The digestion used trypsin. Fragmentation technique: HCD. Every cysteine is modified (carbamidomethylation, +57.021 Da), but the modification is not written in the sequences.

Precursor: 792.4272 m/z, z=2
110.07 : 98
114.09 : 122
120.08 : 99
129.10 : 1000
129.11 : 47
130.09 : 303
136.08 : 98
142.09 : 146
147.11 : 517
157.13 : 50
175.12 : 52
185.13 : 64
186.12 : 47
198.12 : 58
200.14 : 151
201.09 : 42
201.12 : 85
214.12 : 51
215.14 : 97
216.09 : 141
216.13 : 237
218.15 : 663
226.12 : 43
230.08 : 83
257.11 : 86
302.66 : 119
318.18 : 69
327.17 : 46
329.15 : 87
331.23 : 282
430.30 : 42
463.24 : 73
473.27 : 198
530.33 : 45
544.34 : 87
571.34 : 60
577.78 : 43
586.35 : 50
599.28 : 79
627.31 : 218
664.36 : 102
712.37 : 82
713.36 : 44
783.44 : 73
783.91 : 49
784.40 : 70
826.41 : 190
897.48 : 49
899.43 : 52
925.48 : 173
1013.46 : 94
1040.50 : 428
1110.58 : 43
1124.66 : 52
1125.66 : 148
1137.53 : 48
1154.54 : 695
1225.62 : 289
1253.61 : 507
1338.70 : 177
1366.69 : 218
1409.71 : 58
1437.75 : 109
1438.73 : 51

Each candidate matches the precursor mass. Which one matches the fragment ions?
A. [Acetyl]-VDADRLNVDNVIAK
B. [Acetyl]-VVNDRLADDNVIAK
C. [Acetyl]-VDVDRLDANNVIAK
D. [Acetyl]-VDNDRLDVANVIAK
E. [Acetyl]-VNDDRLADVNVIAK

Best fit: A
Ion matches (b and y): 21 for A, 15 for B, 15 for C, 15 for D and 14 for E.

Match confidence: 99%
Assignments:
| m/z | ion |
|---|---|
| 147.11 | y1 |
| 218.15 | y2 |
| 331.23 | y3 |
| 430.30 | y4 |
| 544.34 | y5 |
| 571.34 | y10^2 |
| 664.36 | y12^2 |
| 142.09 | b1 |
| 257.11 | b2 |
| 599.28 | b5 |
| 712.37 | b6 |
| 826.41 | b7 |
| 925.48 | b8 |
| 463.24 | b8^2 |
| 1040.50 | b9 |
| 1154.54 | b10 |
| 577.78 | b10^2 |
| 1253.61 | b11 |
| 627.31 | b11^2 |
| 1366.69 | b12 |
| 1437.75 | b13 |
| 129.10 | y1-H2O |
| 130.09 | y1-NH3 |
| 200.14 | y2-H2O |
| 201.12 | y2-NH3 |
| 1137.53 | b10-NH3 |
| 114.09 | a1 |
| 897.48 | a8 |
| 1225.62 | a11 |
| 1338.70 | a12 |
| 783.91 | precursor-NH3^2 |
| 157.13 | internal-IA-CO |
| 185.13 | internal-IA |
| 186.12 | internal-NV-CO |
| 214.12 | internal-NV |
| 230.08 | internal-DN |
| 329.15 | internal-NVD |
| 129.11 | immonium R |